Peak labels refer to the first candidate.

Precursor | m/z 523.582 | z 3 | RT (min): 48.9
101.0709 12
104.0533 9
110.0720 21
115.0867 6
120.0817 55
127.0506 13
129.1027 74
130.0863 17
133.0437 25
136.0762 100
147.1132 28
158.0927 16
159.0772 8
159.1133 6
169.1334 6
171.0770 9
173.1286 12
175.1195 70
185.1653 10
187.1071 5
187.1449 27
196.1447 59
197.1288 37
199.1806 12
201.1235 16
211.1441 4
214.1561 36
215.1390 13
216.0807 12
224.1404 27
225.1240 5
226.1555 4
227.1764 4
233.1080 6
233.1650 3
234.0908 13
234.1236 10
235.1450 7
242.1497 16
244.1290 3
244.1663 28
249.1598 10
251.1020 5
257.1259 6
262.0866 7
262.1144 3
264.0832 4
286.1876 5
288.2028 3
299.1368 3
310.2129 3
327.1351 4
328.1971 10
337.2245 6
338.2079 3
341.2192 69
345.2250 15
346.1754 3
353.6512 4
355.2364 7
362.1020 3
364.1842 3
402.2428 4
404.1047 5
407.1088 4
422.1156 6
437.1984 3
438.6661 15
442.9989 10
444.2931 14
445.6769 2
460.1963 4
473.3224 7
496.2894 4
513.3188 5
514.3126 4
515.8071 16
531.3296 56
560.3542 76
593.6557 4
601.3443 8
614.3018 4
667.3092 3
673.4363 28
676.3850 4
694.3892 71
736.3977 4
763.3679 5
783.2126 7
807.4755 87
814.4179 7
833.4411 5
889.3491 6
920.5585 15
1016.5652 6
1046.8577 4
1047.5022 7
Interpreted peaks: {"175.12": "y1 +R", "473.32": "y4 +AVK", "560.35": "y5 +S", "673.44": "y6 +I", "337.22": "y6++", "1016.57": "y9 +DDI", "262.09": "b2 +C[Carbamidomethyl]T", "422.12": "b3 +C[Carbamidomethyl]", "783.21": "b6 +MDD", "158.09": "y1-NH3", "286.19": "y2-NH3", "404.10": "b3-H2O", "133.04": "a1", "234.09": "a2", "104.05": "imm. M"}
Sequence: C[Carbamidomethyl]TC[Carbamidomethyl]MDDIISAVKR - near certain
Formula: C62H109N19O22S3
Theoretical neutral mass: 1567.7157 Da
Matched intensity: 19%
Backbone bonds with an ion: 8 of 12
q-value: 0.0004
Measured neutral mass: 1567.724 Da

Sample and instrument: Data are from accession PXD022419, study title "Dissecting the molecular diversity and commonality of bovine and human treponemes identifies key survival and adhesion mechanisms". Recorded for this sample: material: cell pellet. Cleavage enzyme: trypsin. Run on Q Exactive.